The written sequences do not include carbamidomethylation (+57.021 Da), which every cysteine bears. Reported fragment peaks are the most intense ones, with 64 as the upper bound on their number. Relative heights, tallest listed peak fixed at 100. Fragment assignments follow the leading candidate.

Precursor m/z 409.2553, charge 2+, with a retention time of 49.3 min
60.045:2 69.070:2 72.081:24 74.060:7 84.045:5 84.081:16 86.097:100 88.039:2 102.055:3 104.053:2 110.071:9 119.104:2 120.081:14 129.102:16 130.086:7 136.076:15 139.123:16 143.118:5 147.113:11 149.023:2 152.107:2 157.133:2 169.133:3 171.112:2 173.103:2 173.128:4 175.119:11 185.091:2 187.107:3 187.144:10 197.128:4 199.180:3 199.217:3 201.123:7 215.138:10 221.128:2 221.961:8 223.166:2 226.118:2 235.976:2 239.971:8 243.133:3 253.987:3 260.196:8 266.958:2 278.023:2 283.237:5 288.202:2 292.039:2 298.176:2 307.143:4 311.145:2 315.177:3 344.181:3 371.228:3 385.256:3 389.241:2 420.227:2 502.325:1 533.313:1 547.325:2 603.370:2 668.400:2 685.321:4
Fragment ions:
74.060: Imm-T
84.045: Imm-E-H2O
84.081: Imm-K-NH3
86.097: Imm-L/I
102.055: Imm-E
129.102: y1-H2O
130.086: y1-NH3
147.113: y1
187.144: a2
197.128: b2-H2O
215.138: b2
260.196: y2
298.176: b3-H2O
344.181: TLE internal
371.228: y3-H2O
389.241: y3
502.325: y4
603.370: y5
Candidate sequences:
- LTTLELK, 0.99
Theoretical neutral mass: 816.4957 Da
Precursor error: +0.5 ppm
Intensity explained: 51%
Source protein: Spectrin beta chain (A0A3Q0KNV9)
Neutral mass: 816.496 Da

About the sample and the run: Organism: Schistosoma mansoni. Enzyme: trypsin.